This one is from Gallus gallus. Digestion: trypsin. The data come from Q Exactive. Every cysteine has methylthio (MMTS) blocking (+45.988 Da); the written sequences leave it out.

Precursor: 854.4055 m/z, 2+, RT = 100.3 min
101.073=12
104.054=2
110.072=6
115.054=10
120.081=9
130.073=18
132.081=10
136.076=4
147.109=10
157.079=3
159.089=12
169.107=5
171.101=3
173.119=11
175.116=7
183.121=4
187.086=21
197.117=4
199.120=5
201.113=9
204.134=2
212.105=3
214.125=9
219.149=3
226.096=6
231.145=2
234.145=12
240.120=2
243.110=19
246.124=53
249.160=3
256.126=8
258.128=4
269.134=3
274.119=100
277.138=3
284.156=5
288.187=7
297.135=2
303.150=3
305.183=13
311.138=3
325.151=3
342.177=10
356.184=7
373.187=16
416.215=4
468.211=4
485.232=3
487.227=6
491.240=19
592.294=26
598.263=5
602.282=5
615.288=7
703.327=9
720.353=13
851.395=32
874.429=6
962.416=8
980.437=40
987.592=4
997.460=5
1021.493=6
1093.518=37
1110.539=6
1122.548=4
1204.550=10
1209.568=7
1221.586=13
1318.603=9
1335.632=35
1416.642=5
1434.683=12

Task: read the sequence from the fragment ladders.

The precursor, m/z 854.4055 with charge state 2+, has neutral mass 1706.796 Da.

Start at 19.018 (water plus a proton) and follow the y series from the C-terminus:
y2 234.145: +215.127 = a gap (could be K + S, in either order)
y3 305.183: +71.038 = A
y5 491.240: +186.057 = a gap (could be A + D, or E + G, in either order)
y6 592.294: +101.054 = T
y7 720.353: +128.059 = Q
y8 851.395: +131.042 = M
y9 980.437: +129.042 = E
y10 1093.518: +113.081 = L/I
y11 1221.586: +128.068 = Q
y12 1335.632: +114.046 = N
y13 1434.683: +99.051 = V
Between the last y ion and the whole peptide (MH+): 273.12 = a gap (could be S + W, in either order)

The b ions, taken from the N-terminus, build up from a proton (1.007):
b2 274.119: +273.112 = a gap (could be S + W, in either order)
b3 373.187: +99.068 = V
b4 487.227: +114.040 = N
b5 615.288: +128.061 = Q

Partial sequence: {273.112}VNQLEMQT{186.057}A{215.127}. L = Leu or Ile.

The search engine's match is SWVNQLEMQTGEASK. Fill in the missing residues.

- SW: calculated 273.111, observed 273.112
- GE: calculated 186.064, observed 186.057
- SK: calculated 215.127, observed 215.127
Total: 1706.793 Da calculated, 1706.796 Da from the precursor.

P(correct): 99%
Assignments: 104.054 [imm M]; 234.145 [y2]; 243.110 [internal-NQ]; 246.124 [a2]; 274.119 [b2]; 305.183 [y3]; 342.177 [internal-VNQ]; 373.187 [b3]; 416.215 [y4-H2O]; 485.232 [internal-NQLE]; 487.227 [b4]; 491.240 [y5]; 592.294 [y6]; 598.263 [b5-NH3]; 602.282 [y11-H2O²⁺]; 615.288 [b5]; 703.327 [y7-NH3]; 720.353 [y7]; 851.395 [y8]; 962.416 [y9-H2O]; 980.437 [y9]; 1093.518 [y10]; 1204.550 [y11-NH3]; 1221.586 [y11]; 1318.603 [y12-NH3]; 1335.632 [y12]; 1434.683 [y13]